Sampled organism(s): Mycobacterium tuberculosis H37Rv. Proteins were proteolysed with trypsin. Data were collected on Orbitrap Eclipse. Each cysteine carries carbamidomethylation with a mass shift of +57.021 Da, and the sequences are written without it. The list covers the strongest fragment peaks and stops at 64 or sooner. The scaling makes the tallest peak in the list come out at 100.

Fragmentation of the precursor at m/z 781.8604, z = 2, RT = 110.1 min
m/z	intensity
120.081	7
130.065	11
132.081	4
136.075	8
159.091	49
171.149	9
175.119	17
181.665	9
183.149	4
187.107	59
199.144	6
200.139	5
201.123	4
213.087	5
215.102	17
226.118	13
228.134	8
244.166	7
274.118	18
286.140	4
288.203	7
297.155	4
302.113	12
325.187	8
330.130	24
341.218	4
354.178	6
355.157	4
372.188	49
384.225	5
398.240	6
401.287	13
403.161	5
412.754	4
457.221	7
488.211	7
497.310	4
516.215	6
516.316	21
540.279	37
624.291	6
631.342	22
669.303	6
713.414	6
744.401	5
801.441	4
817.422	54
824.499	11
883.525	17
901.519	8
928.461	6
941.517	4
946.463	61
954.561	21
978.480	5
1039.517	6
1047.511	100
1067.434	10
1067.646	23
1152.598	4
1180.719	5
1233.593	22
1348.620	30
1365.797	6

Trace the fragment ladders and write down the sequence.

Precursor at m/z 781.8604 and 2+, hence neutral mass 1561.706 Da.

Starting from water plus a proton (19.018), the y series reads from the C-terminus:
y1 175.119: +156.101 = R
y2 288.203: +113.084 = L/I
y3 401.287: +113.084 = L/I
y4 516.316: +115.029 = D
y5 631.342: +115.026 = D
y6 817.422: +186.080 = W
y7 946.463: +129.041 = E
y8 1047.511: +101.048 = T
y9 1233.593: +186.082 = W
y10 1348.620: +115.027 = D
From the last y ion to the intact peptide (MH+): 214.09 = tentatively D + V, order unknown

The b series is read from the N-terminus and starts from a proton (1.007):
b2 215.102: +214.095 = tentatively D + V, order unknown
b3 330.130: +115.028 = D
b4 516.215: +186.085 = W

What the steps support is [gap 214.095]DWTEWDDLLR; they leave the rest open. L = Leu or Ile.

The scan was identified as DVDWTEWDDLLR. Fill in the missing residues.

- DV: calculated 214.095, observed 214.095
Total: 1561.705 Da calculated, 1561.706 Da from the precursor.

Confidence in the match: almost certain, 99%
Assigned peaks: immonium W at 159.091; y_1 at 175.119; a_2 at 187.107; b_2 at 215.102; int(DW-CO) at 274.118; y_2 at 288.203; int(DW) at 302.113; b_3 at 330.130; y_3 at 401.287; int(DWT) at 403.161; a_4 at 488.211; b_4 at 516.215; y_4 at 516.316; y_5 at 631.342; y_6 at 817.422; y_7-H2O at 928.461; y_7 at 946.463; y_8 at 1047.511; y_9 at 1233.593; y_10 at 1348.620
Another precursor seems to contribute: VVANILAGLGVIAEPK, charge 2, m/z 782.48; its peaks: b_2 at 199.144; y_2 at 244.166; b_4 at 384.225; b_5 at 497.310; y_9 at 883.525; y_10 at 954.561; y_11 at 1067.646